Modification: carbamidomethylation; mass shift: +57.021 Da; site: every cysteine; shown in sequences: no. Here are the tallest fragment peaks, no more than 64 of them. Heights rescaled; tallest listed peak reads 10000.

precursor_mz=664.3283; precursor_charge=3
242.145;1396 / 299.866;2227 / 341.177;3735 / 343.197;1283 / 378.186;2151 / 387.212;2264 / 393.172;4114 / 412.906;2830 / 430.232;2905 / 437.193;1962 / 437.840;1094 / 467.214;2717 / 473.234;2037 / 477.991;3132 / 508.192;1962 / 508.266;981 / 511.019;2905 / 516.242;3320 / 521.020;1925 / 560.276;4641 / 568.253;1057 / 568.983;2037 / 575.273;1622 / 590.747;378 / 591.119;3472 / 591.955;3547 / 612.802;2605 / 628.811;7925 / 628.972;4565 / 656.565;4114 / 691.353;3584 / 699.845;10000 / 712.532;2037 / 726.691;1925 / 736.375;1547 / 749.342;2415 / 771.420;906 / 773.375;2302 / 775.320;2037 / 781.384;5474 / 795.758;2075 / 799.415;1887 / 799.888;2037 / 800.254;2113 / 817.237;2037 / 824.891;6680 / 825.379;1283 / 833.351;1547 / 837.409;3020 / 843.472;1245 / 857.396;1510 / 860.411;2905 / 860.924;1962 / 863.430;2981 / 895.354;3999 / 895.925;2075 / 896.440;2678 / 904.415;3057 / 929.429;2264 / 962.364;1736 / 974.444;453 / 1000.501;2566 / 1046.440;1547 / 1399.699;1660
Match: SLAASYAAQQHPQAAASYR
Confidence: good, 90%
Precursor error: -1.3 ppm
Explained intensity: 28%
Backbone bonds with an ion: 8 of 18
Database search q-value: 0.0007
Protein: RNA-binding protein 14 (RBM14, Q96PK6)
Protein positions: 523-541
Cleavage: one end was not made by the enzyme
Residues the ladder does not order: S1-L2, H11-R19
Peak annotations:
242.145;1396 = unassigned / 299.866;2227 = unassigned / 341.177;3735 = unassigned / 343.197;1283 = b4 / 378.186;2151 = unassigned / 387.212;2264 = unassigned / 393.172;4114 = unassigned / 412.906;2830 = unassigned / 430.232;2905 = b5 / 437.193;1962 = unassigned / 437.840;1094 = unassigned / 467.214;2717 = unassigned / 473.234;2037 = unassigned / 477.991;3132 = unassigned / 508.192;1962 = unassigned / 508.266;981 = unassigned / 511.019;2905 = unassigned / 516.242;3320 = unassigned / 521.020;1925 = unassigned / 560.276;4641 = unassigned / 568.253;1057 = unassigned / 568.983;2037 = unassigned / 575.273;1622 = b6-18 / 590.747;378 = unassigned / 591.119;3472 = unassigned / 591.955;3547 = unassigned / 612.802;2605 = unassigned / 628.811;7925 = y11^2 / 628.972;4565 = unassigned / 656.565;4114 = unassigned / 691.353;3584 = unassigned / 699.845;10000 = y13^2 / 712.532;2037 = unassigned / 726.691;1925 = unassigned / 736.375;1547 = unassigned / 749.342;2415 = unassigned / 771.420;906 = unassigned / 773.375;2302 = unassigned / 775.320;2037 = unassigned / 781.384;5474 = y14^2 / 795.758;2075 = unassigned / 799.415;1887 = unassigned / 799.888;2037 = unassigned / 800.254;2113 = unassigned / 817.237;2037 = unassigned / 824.891;6680 = y15^2 / 825.379;1283 = unassigned / 833.351;1547 = unassigned / 837.409;3020 = unassigned / 843.472;1245 = unassigned / 857.396;1510 = unassigned / 860.411;2905 = y16^2 / 860.924;1962 = unassigned / 863.430;2981 = b9 / 895.354;3999 = unassigned / 895.925;2075 = y17^2 / 896.440;2678 = unassigned / 904.415;3057 = unassigned / 929.429;2264 = unassigned / 962.364;1736 = unassigned / 974.444;453 = b10-17 / 1000.501;2566 = y9 / 1046.440;1547 = unassigned / 1399.699;1660 = unassigned

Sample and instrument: The origin of the sample is Homo sapiens. Proteins were cut into peptides with trypsin.